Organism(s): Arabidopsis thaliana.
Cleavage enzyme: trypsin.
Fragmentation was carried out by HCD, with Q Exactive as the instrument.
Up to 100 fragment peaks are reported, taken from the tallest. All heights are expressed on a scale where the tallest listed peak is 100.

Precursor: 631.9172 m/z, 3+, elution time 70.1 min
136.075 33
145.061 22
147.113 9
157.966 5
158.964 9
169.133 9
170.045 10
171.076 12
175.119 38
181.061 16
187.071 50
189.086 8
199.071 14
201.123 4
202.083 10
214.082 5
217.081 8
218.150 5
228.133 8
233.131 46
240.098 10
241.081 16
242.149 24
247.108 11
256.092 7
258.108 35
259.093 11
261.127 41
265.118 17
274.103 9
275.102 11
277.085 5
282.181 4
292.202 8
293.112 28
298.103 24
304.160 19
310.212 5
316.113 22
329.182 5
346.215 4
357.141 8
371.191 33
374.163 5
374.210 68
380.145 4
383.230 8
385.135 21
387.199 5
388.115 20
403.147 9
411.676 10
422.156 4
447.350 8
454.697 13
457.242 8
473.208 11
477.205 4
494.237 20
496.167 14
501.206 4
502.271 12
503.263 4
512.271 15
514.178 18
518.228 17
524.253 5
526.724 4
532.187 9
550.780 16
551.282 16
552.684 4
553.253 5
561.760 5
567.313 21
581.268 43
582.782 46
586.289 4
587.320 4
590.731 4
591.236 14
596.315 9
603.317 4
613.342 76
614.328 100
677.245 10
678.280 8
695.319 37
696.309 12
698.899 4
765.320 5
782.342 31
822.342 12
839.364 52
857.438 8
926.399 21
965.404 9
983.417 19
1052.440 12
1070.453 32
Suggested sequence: ESGEEYESGSGSNSW[Trp->Kynurenin]ER [good, 90%]
Mods: oxidation to kynurenine on W15 | Calculated mass: 1892.7297 Da | Precursor mass error: +0.1 ppm | Intensity explained: 37% | Protein: Filaggrin-2 (FLG2, Q5D862) | Organism: Homo sapiens | Observed mass: 1892.730 Da
Fragment ions:
839.364	y7
581.268	y4
175.119	y1
695.319	y5
136.075	Y immonium
1070.453	y10
782.342	y6
298.103	int(GEE-H2O)
316.113	int(GEE)
385.135	b4-H2O
926.399	y8
494.237	y3
983.417	y9
304.160	y2
514.178	b5-H2O
199.071	b2-H2O
591.236	y11-H2O 2+
454.697	y8-H2O 2+
822.342	y7-NH3
1052.440	y10-H2O
677.245	b6-H2O
202.083	int(GSG)
411.676	y7-NH3 2+
965.404	y9-H2O
532.187	b5
403.147	b4
274.103	b3
678.280	y5-NH3
189.086	a2
217.081	b2
256.092	b3-H2O
765.320	y6-NH3
526.724	y10-H2O 2+
422.156	int(EEY)
477.205	y3-NH3
380.145	int(YES)